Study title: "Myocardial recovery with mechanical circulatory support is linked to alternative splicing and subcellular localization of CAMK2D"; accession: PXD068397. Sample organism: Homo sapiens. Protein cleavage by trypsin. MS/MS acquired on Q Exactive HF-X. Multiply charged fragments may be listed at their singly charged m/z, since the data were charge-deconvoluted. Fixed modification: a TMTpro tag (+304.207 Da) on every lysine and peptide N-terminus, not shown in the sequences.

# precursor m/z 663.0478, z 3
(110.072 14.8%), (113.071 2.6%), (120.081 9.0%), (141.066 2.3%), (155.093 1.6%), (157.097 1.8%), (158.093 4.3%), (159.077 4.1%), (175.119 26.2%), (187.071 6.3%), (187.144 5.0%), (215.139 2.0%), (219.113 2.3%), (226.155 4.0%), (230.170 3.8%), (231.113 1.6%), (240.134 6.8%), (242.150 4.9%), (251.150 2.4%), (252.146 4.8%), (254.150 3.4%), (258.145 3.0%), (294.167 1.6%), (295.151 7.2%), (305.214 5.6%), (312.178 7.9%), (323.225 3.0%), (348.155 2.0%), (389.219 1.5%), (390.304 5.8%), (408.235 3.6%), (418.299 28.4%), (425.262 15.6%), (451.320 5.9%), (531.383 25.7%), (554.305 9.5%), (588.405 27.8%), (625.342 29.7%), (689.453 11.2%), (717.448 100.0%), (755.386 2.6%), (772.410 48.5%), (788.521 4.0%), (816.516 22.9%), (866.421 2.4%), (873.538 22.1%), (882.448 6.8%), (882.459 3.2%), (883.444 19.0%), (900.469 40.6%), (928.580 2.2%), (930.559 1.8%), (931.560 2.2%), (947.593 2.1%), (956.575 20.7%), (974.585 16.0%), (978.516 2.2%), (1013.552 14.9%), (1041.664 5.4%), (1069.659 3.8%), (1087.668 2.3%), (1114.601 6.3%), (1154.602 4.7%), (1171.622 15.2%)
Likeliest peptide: LLGEVGTLQFAELHR (confidence 0.99)
Calculated mass: 1986.1223 Da | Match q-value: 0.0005 | From protein: Platelet-derived growth factor receptor beta (PDGFRB, P09619) | Protein positions: 318-332 | Measured neutral mass: 1986.122 Da | Residues whose order the peaks leave open: none
Assignments:
175.119 y1
312.178 y2
425.262 y3
554.305 y4
625.342 y5
772.410 y6
900.469 y7
1013.552 y8
1114.601 y9
1171.622 y10
418.299 b1
531.383 b2
588.405 b3
717.448 b4
816.516 b5
873.538 b6
974.585 b7
1087.668 b8
158.093 y1-NH3
294.167 y2-H2O
295.151 y2-NH3
408.235 y3-NH3
755.386 y6-NH3
882.459 y7-H2O
883.444 y7-NH3
1154.602 y10-NH3
956.575 b7-H2O
1069.659 b8-H2O
390.304 a1
689.453 a4
788.521 a5
141.066 internal-GT-H2O
157.097 internal-VG
159.077 internal-GT
187.071 internal-GE
187.144 internal-TL-CO
215.139 internal-TL
219.113 internal-FA
240.134 internal-VGT-H2O
242.150 internal-LQ
251.150 internal-LH
258.145 internal-VGT
348.155 internal-FAE
389.219 internal-LQF
110.072 Imm-H
120.081 Imm-F
305.214 whole tag